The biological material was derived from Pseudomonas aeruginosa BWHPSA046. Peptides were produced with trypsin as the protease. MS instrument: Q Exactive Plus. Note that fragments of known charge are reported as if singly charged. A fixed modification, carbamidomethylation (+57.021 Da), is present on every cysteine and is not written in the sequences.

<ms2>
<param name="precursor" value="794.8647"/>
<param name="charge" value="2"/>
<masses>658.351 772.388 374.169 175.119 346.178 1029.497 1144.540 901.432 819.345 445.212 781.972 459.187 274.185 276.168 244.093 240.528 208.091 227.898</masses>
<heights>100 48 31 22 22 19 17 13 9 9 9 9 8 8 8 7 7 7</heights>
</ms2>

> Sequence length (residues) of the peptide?
The peptide is 14 residues long.

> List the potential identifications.
[-17.0265]-QYVADQENPSAEVR (very strong, 99%)

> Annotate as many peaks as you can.
y6	658.351
y7	772.388
b3	374.169
y1	175.119
a3	346.178
y9	1029.497
y10	1144.540
y8	901.432
b4	445.212
y2	274.185
int DQ	244.093